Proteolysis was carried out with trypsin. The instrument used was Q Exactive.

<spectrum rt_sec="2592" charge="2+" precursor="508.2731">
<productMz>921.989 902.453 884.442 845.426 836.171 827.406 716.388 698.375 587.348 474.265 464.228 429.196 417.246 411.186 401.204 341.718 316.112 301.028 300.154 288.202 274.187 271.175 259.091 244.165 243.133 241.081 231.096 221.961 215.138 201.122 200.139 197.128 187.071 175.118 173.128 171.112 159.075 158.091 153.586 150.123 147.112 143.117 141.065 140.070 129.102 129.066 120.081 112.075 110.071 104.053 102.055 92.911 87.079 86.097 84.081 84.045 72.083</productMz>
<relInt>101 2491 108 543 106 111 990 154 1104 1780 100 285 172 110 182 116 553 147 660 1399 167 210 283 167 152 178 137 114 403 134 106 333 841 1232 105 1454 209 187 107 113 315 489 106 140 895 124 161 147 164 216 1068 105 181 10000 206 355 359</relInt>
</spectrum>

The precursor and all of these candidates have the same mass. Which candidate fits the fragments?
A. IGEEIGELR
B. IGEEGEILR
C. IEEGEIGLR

It's A: IGEEIGELR. In terms of matched b and y ions, the counts are 11 for A, 9 for B and 6 for C.

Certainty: 99%
Annotation:
imm E-H2O	84.045
imm L/I	86.097
imm E	102.055
a2	143.117
y1-NH3	158.091
internal GE-CO	159.075
b2	171.112
y1	175.118
internal GE	187.071
internal EI-CO	215.138
internal EE-CO	231.096
internal EE-H2O	241.081
internal EI	243.133
internal EE	259.091
y2-NH3	271.175
y2	288.202
b3	300.154
internal GEE	316.112
a4	401.204
b4-H2O	411.186
y3	417.246
b4	429.196
y4	474.265
y5	587.348
y6-H2O	698.375
y6	716.388
y7	845.426
y8-H2O	884.442
y8	902.453